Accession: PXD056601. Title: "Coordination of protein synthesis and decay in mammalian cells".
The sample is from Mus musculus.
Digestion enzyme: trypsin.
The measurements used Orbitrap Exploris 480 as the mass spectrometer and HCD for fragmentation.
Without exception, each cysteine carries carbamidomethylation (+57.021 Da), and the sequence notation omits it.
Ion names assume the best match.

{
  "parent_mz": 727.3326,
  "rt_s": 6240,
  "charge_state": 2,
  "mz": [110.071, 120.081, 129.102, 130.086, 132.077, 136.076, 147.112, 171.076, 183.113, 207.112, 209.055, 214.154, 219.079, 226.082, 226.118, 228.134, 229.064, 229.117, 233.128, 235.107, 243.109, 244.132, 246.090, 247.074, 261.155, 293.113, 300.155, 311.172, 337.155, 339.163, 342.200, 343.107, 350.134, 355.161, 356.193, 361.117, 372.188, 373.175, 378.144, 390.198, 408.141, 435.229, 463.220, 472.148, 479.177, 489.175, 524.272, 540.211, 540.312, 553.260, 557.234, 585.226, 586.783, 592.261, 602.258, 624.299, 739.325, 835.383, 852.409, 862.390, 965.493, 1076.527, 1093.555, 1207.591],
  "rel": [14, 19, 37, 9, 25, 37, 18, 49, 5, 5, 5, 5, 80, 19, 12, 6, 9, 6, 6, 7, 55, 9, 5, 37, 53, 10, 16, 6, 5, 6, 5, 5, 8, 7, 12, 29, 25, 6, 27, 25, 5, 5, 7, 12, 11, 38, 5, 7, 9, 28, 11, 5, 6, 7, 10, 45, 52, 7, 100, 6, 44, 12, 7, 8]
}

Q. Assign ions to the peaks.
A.
129.102 → y(1)-H2O
130.086 → y(1)-NH3
136.076 → Y immonium
147.112 → y(1)
207.112 → internal AY-CO
219.079 → a(2)
229.064 → b(2)-H2O
229.117 → internal LD
235.107 → internal AY
243.109 → internal NQ
244.132 → y(2)-NH3
246.090 → internal MN
247.074 → b(2)
261.155 → y(2)
293.113 → internal YE
300.155 → internal LDA
342.200 → internal ILD
343.107 → b(3)-H2O
350.134 → internal DAY
356.193 → internal NQI
361.117 → b(3)
372.188 → y(3)-H2O
373.175 → y(3)-NH3
390.198 → y(3)
463.220 → internal LDAY
472.148 → b(4)-NH3
479.177 → internal DAYE
489.175 → b(4)
553.260 → y(4)
602.258 → b(5)
624.299 → y(5)
739.325 → y(6)
835.383 → y(7)-NH3
852.409 → y(7)
965.493 → y(8)
1076.527 → y(9)-NH3
1093.555 → y(9)
1207.591 → y(10)

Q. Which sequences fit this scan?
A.
* DMNQILDAYENK (prob. 99%)

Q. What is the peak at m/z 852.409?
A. The signal at m/z 852.409 corresponds to y(7), namely the last 7 residues (LDAYENK), charge 1+.

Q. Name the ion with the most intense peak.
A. m/z 852.409 represents y(7), namely the last 7 residues (LDAYENK), charge 1+.

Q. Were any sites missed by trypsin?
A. No missed cleavages.

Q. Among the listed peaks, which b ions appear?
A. b2, b3, b4 and b5.